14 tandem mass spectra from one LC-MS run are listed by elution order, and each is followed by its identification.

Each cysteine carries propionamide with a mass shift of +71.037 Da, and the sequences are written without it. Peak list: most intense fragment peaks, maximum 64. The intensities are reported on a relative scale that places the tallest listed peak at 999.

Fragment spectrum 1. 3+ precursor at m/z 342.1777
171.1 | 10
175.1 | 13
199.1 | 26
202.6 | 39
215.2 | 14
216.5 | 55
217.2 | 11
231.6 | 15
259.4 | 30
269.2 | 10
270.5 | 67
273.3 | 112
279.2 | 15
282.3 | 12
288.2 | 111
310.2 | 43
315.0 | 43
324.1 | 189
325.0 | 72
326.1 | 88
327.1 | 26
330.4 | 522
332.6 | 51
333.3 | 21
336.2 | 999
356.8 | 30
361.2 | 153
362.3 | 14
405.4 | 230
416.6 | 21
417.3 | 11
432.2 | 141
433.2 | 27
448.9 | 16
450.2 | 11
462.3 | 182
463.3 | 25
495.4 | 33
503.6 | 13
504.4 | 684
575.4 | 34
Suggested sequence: QSPHITGER, probability 0.99
Precursor mass error: +1.5 ppm; Explained intensity: 54%
Assigned peaks: 361.2 (y3 +GER), 462.3 (y4 +T), 575.4 (y5 +I), 288.2 (y5^2+), 356.8 (y6^2+ +H), 405.4 (y7^2+ +P), 199.1 (b2-NH3), 432.2 (b4-H2O), 273.3 (b5-H2O^2+), 324.1 (b6-H2O^2+ or b6-NH3^2+), 336.2 (prec-H2O^3+), 362.3 (y3 isotope), 433.2 (b4-H2O isotope), 463.3 (y4 isotope)

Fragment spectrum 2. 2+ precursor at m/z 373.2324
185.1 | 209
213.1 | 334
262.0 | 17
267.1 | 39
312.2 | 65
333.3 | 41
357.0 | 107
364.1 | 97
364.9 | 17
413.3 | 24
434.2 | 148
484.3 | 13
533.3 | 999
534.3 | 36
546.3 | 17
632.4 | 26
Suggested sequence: IVVTASR, probability 0.99
Precursor mass error: +1.2 ppm; Explained intensity: 93%
Assigned peaks: 333.3 (y3 +ASR), 434.2 (y4 +T), 533.3 (y5 +V), 267.1 (y5^2+), 632.4 (y6 +V), 213.1 (b2 +IV), 312.2 (b3 +V), 413.3 (b4 +T), 484.3 (b5 +A), 185.1 (a2), 364.1 (prec-H2O^2+), 534.3 (y5 isotope)

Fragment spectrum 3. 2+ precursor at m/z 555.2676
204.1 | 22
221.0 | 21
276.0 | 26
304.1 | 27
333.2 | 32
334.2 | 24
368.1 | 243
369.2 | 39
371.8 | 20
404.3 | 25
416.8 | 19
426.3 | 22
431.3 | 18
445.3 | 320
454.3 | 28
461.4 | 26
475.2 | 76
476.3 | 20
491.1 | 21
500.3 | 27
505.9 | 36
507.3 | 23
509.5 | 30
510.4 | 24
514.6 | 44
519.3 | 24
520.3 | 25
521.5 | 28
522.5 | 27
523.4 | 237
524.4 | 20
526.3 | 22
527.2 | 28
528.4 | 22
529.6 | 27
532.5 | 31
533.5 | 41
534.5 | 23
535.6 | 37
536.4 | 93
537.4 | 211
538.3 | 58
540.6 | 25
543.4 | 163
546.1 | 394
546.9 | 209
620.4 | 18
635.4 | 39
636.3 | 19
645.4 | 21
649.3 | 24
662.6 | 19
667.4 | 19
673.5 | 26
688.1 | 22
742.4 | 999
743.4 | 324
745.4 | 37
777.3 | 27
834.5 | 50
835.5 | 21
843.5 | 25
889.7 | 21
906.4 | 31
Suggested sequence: YGM[Oxidation]PVAAAEGK, probability 0.99
Precursor mass error: -1.5 ppm; Explained intensity: 48%
Assigned peaks: 204.1 (y2 +GK), 333.2 (y3 +E), 404.3 (y4 +A), 475.2 (y5 +A), 645.4 (y7 +VA), 742.4 (y8 +P), 445.3 (y9^2+ +M[Oxidation]), 221.0 (b2 +YG), 368.1 (b3 +M[Oxidation]), 635.4 (b6 +PVA), 777.3 (b8 +AA), 906.4 (b9 +E), 369.2 (b3 isotope), 476.3 (y5 isotope), 636.3 (b6 isotope), 743.4 (y8 isotope)

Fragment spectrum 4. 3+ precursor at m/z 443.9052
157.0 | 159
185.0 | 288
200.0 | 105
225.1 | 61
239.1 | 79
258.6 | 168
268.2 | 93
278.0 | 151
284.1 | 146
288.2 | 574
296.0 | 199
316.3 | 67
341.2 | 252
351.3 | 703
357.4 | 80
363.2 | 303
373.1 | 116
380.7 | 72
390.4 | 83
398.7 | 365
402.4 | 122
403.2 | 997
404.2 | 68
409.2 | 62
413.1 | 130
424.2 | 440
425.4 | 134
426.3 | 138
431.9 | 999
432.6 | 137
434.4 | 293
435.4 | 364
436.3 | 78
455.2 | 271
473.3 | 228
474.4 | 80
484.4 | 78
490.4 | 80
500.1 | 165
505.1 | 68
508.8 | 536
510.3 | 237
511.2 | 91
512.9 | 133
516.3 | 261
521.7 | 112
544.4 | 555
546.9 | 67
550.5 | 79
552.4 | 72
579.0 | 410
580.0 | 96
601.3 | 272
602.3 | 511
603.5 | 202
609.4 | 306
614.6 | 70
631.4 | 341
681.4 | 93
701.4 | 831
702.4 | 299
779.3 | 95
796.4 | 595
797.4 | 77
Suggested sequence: ELAQKEDIDIR, probability 0.99
Precursor mass error: +0.1 ppm; Explained intensity: 35%
Assigned peaks: 288.2 (y2 +IR), 403.2 (y3 +D), 516.3 (y4 +I), 631.4 (y5 +D), 316.3 (y5^2+), 380.7 (y6^2+ +E), 508.8 (y8^2+ +QK), 544.4 (y9^2+ +A), 601.3 (y10^2+ +L), 521.7 (b9^2+), 157.0 (y1-H2O), 225.1 (b2-H2O), 424.2 (b4-H2O), 552.4 (b5-H2O), 341.2 (b6-H2O^2+), 455.2 (b8-H2O^2+), 512.9 (b9-H2O^2+), 404.2 (y3 isotope), 425.4 (b4-H2O isotope)

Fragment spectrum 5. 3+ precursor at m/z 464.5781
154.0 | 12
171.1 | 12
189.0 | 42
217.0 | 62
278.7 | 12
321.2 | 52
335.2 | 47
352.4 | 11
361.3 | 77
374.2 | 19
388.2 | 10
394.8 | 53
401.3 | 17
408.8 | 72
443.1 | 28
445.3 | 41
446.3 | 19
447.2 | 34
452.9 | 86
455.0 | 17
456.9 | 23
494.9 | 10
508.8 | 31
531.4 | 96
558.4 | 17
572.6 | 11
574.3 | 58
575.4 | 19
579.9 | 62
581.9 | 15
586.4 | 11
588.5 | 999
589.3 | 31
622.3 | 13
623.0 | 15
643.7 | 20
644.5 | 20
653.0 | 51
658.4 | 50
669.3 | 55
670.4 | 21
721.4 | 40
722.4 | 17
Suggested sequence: SENMESAALALKK, probability 0.99
Precursor mass error: -0.1 ppm; Explained intensity: 52%
Assigned peaks: 531.4 (y10^2+), 588.5 (y11^2+ +N), 653.0 (y12^2+ +E), 217.0 (b2 +SE), 189.0 (a2)

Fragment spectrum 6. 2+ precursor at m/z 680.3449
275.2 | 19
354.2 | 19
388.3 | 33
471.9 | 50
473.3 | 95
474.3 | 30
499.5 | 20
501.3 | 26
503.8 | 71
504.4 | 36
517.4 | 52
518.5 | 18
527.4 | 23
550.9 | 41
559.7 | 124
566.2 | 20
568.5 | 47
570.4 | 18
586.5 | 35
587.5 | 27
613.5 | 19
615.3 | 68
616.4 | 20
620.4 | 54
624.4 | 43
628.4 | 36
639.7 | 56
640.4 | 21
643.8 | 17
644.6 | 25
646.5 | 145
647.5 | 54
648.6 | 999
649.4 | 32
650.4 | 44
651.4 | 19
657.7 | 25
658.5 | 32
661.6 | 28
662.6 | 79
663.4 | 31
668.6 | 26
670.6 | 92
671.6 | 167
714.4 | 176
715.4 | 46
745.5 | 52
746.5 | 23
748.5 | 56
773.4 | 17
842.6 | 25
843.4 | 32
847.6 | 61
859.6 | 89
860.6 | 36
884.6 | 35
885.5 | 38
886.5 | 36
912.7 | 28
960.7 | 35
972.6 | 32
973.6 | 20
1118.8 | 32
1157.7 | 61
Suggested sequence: [Gln->pyro-Glu]-QLEM[Oxidation]NVEELKK, probability 0.99
Precursor mass error: +0.1 ppm; Explained intensity: 33%
Assigned peaks: 275.2 (y2 +KK), 388.3 (y3 +L), 517.4 (y4 +E), 646.5 (y5 +E), 745.5 (y6 +V), 859.6 (y7 +N), 568.5 (y9^2+ +EM[Oxidation]), 501.3 (b4), 615.3 (b5 +N), 714.4 (b6 +V), 843.4 (b7 +E), 628.4 (y5-H2O), 842.6 (y7-NH3), 473.3 (a4), 671.6 (prec-H2O^2+), 518.5 (y4 isotope), 616.4 (b5 isotope), 647.5 (y5 isotope), 715.4 (b6 isotope), 746.5 (y6 isotope), 860.6 (y7 isotope)

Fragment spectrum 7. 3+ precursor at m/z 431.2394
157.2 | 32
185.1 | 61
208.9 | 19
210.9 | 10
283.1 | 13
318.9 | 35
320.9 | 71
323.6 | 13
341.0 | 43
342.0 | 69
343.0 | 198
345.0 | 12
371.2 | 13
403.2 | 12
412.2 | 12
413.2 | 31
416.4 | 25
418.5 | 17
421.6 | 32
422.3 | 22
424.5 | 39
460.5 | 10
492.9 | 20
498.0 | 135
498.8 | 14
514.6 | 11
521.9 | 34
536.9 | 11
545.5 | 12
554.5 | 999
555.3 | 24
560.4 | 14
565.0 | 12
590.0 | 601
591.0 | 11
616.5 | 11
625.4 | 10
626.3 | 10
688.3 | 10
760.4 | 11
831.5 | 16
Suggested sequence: IALYAAELYHK, probability 0.99
Precursor mass error: -0.7 ppm; Explained intensity: 67%
Assigned peaks: 416.4 (y7^2+), 498.0 (y8^2+ +Y), 554.5 (y9^2+ +L), 590.0 (y10^2+ +A), 185.1 (b2 +IA), 157.2 (a2)

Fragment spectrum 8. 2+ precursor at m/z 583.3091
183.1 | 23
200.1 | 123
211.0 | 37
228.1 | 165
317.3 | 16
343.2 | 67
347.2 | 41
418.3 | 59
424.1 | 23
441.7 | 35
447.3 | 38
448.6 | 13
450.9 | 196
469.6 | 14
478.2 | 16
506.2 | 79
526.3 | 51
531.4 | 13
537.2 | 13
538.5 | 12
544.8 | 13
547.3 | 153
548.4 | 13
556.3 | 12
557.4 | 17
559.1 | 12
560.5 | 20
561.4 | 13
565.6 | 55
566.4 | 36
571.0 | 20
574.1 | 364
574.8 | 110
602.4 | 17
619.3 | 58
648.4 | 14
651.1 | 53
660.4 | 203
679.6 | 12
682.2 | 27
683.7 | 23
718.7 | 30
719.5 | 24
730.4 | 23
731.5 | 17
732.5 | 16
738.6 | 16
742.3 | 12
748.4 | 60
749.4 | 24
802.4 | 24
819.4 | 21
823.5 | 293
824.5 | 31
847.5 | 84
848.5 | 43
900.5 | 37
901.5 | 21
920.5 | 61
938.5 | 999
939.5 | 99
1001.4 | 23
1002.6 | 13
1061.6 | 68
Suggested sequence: NLDYLEATVK, probability 0.99
Precursor mass error: +0.9 ppm; Explained intensity: 68%
Assigned peaks: 347.2 (y3 +TVK), 418.3 (y4 +A), 547.3 (y5 +E), 660.4 (y6 +L), 823.5 (y7 +Y), 938.5 (y8 +D), 526.3 (y9^2+ +L), 228.1 (b2 +NL), 343.2 (b3 +D), 506.2 (b4 +Y), 619.3 (b5 +L), 748.4 (b6 +E), 819.4 (b7 +A), 730.4 (b6-H2O), 802.4 (b7-NH3), 200.1 (a2), 574.1 (prec-H2O^2+), 548.4 (y5 isotope), 749.4 (b6 isotope), 824.5 (y7 isotope), 939.5 (y8 isotope)

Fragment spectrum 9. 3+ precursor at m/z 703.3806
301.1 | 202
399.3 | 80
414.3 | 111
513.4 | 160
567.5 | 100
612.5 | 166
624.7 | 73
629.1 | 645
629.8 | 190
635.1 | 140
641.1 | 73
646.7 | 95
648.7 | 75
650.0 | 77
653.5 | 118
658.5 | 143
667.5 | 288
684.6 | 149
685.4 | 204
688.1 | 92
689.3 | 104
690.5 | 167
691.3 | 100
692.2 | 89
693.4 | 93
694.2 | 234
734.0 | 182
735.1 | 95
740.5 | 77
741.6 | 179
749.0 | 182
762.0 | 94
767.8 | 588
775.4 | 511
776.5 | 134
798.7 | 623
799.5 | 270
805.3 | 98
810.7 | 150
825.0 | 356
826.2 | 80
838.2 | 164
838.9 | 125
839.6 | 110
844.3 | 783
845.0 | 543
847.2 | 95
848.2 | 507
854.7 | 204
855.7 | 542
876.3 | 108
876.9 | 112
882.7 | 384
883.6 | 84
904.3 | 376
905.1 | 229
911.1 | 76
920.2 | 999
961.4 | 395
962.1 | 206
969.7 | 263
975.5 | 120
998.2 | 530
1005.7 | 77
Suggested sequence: LGVEIDNAYKTEYVVIPGK, probability 0.99
Precursor mass error: -0.1 ppm; Explained intensity: 44%
Assigned peaks: 301.1 (y3 +PGK), 414.3 (y4 +I), 513.4 (y5 +V), 612.5 (y6 +V), 775.4 (y7 +Y), 1005.7 (y9 +TE), 567.5 (y10^2+ +K), 648.7 (y11^2+ +Y), 684.6 (y12^2+ +A), 741.6 (y13^2+ +N), 855.7 (y15^2+ +ID), 920.2 (y16^2+ +E), 969.7 (y17^2+ +V), 998.2 (y18^2+ +G), 399.3 (b4), 975.5 (b9), 667.5 (b12^2+ +KTE), 749.0 (b13^2+ +Y), 848.2 (b15^2+ +VV), 911.1 (y16-H2O^2+), 798.7 (y14^2+ or b14^2+), 904.3 (y8 or b16^2+), 776.5 (y7 isotope)

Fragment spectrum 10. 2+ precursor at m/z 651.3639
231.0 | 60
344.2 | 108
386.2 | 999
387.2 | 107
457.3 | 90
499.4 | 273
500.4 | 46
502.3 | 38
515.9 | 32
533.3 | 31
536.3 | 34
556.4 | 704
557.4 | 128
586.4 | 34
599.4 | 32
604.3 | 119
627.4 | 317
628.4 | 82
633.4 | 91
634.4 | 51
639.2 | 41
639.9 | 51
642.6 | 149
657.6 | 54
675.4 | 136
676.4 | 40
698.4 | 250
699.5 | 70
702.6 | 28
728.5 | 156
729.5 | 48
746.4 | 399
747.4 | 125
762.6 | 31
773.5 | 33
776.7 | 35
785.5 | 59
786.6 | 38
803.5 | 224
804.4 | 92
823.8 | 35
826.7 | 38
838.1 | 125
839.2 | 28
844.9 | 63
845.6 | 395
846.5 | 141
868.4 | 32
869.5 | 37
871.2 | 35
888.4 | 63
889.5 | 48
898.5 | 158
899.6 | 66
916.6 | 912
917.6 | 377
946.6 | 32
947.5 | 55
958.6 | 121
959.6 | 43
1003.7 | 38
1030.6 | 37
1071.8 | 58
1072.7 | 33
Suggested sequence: TEIIFAAGLPGGR, probability 0.99
Precursor mass error: -0.5 ppm; Explained intensity: 85%
Assigned peaks: 386.2 (y4), 499.4 (y5 +L), 556.4 (y6 +G), 627.4 (y7 +A), 698.4 (y8 +A), 845.6 (y9 +F), 958.6 (y10 +I), 1071.8 (y11 +I), 231.0 (b2 +TE), 344.2 (b3 +I), 457.3 (b4 +I), 604.3 (b5 +F), 675.4 (b6 +A), 746.4 (b7 +A), 803.5 (b8 +G), 916.6 (b9 +L), 586.4 (b5-H2O), 728.5 (b7-H2O), 785.5 (b8-H2O), 898.5 (b9-H2O), 642.6 (prec-H2O^2+), 387.2 (y4 isotope), 500.4 (y5 isotope), 557.4 (y6 isotope), 628.4 (y7 isotope), 676.4 (b6 isotope), 699.5 (y8 isotope), 729.5 (b7-H2O isotope), 747.4 (b7 isotope), 786.6 (b8-H2O isotope), 804.4 (b8 isotope), 846.5 (y9 isotope), 899.6 (b9-H2O isotope), 917.6 (b9 isotope), 959.6 (y10 isotope), 1072.7 (y11 isotope)

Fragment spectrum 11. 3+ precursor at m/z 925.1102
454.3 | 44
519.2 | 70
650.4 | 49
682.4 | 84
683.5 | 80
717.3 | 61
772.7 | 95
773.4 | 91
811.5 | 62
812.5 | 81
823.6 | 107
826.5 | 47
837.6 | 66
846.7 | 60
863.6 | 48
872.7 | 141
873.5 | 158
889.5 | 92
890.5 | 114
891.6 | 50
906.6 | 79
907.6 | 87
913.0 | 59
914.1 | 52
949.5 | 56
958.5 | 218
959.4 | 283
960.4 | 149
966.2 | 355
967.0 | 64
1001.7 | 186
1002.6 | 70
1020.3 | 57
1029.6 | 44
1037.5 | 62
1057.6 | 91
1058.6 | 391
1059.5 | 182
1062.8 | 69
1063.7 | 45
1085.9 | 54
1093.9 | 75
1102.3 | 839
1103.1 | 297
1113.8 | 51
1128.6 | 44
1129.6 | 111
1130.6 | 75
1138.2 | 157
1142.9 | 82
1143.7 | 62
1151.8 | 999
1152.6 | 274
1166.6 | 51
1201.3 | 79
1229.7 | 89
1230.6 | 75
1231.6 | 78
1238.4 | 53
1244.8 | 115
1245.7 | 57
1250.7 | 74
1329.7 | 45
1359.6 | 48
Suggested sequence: VGESVVSNAADVTCNGHILADFNDVR, probability 0.99
Precursor mass error: -1.8 ppm; Explained intensity: 46%
Assigned peaks: 650.4 (y5), 949.5 (y8 +LAD), 823.6 (y14^2+), 966.2 (y17^2+ +ADV), 1001.7 (y18^2+ +A), 1058.6 (y19^2+ +N), 1102.3 (y20^2+ +S), 1151.8 (y21^2+ +V), 1201.3 (y22^2+ +V), 1244.8 (y23^2+ +S), 1029.6 (b11), 1128.6 (b12 +V), 1229.7 (b13 +T), 913.0 (b18^2+), 1250.7 (b24^2+), 454.3 (b5-H2O), 772.7 (y13^2+ or b8), 1230.6 (b13 isotope)

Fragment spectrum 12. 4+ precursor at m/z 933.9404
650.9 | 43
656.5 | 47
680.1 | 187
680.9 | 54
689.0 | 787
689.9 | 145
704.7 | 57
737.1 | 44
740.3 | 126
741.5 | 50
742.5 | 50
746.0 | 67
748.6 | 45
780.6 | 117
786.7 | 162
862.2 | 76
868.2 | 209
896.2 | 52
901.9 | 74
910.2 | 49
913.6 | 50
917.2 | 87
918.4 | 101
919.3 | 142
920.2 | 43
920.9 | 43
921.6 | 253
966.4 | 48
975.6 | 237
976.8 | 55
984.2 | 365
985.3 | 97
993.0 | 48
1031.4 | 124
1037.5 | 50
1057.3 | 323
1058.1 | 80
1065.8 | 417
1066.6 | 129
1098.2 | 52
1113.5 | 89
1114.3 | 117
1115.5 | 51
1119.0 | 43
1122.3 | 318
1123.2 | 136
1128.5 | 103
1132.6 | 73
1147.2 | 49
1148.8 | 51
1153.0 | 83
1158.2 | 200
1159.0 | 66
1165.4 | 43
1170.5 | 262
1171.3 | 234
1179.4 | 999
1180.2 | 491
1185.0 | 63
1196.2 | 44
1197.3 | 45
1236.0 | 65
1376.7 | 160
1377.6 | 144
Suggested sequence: QANVTLNYFHHAITNEIYLNPM[Oxidation]TYQNSNYDK, probability 0.90
Precursor mass error: +0.3 ppm; Explained intensity: 46%
Assigned peaks: 740.3 (y6), 868.2 (y7 +Q), 1031.4 (y8 +Y), 1132.6 (y9 +T), 1376.7 (y11 +PM[Oxidation]), 689.0 (y11^2+), 984.2 (b17^2+), 1122.3 (b19^2+ +YL), 1179.4 (b20^2+ +N), 786.7 (b20^3+), 1158.2 (b29^3+), 918.4 (b16-H2O^2+), 1065.8 (b18^2+ or b27^3+), 1377.6 (y11 isotope)

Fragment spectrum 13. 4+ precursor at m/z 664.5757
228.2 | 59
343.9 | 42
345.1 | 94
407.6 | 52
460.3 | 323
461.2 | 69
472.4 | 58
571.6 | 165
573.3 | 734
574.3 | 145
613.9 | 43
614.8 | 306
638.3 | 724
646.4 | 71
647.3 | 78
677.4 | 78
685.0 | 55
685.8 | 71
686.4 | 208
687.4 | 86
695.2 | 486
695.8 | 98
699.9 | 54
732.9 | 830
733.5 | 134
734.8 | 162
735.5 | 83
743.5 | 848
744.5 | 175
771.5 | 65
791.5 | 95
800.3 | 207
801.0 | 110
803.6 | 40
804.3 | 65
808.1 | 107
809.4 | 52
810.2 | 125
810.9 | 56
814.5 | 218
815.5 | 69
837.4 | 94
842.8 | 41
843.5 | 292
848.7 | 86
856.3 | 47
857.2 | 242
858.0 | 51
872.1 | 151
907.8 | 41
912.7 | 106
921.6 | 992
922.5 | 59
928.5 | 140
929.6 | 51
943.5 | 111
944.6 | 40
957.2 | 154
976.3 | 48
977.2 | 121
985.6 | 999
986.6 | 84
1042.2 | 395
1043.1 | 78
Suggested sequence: NIGYDVSDDKFVDMLEAGIIDPTK, probability 0.99
Precursor mass error: -1.8 ppm; Explained intensity: 55%
Assigned peaks: 460.3 (y4), 573.3 (y5 +I), 686.4 (y6 +I), 343.9 (y6^2+), 743.5 (y7 +G), 814.5 (y8 +A), 943.5 (y9 +E), 472.4 (y9^2+), 810.2 (y22^3+), 228.2 (b2 +NI), 677.4 (b12^2+), 734.8 (b13^2+ +D), 800.3 (b14^2+ +M), 857.2 (b15^2+ +L), 921.6 (b16^2+ +E), 957.2 (b17^2+ +A), 985.6 (b18^2+ +G), 1042.2 (b19^2+ +I), 791.5 (b14-H2O^2+ or y21^3+), 461.2 (y4 isotope), 574.3 (y5 isotope), 687.4 (y6 isotope), 744.5 (y7 isotope), 815.5 (y8 isotope), 944.6 (y9 isotope)

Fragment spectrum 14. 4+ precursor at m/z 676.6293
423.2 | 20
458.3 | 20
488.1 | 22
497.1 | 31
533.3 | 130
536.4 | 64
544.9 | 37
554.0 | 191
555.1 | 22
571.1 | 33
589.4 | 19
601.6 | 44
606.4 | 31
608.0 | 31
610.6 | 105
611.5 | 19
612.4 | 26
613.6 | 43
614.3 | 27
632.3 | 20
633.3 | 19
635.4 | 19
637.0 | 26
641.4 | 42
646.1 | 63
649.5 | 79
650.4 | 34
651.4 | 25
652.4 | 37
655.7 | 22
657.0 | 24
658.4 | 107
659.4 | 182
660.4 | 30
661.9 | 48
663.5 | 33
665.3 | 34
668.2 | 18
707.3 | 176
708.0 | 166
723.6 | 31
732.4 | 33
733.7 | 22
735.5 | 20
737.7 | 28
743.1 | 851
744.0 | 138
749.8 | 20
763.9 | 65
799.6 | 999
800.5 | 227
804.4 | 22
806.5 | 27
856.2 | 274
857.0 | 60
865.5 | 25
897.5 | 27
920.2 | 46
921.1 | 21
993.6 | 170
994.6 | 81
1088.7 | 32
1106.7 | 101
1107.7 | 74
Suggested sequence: IPVIILTDQLLADSFAAIDALHPEK, probability 0.90
Precursor mass error: -0.5 ppm; Explained intensity: 58%
Assigned peaks: 707.3 (y13^2+), 743.1 (y14^2+ +A), 799.6 (y15^2+ +L), 920.2 (y17^2+ +QL), 536.4 (b5), 649.5 (b6 +L), 865.5 (b8 +TD), 1106.7 (b10 +QL), 554.0 (b10^2+), 610.6 (b11^2+ +L), 856.2 (b16^2+ or y16^2+), 993.6 (b9 or y9), 650.4 (b6 isotope), 1107.7 (b10 isotope)

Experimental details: The protein sample was treated with trypsin for digestion. Instrument: LTQ Orbitrap Velos (fragmentation by CID). Expect fragment mass errors of up to 0.5 m/z.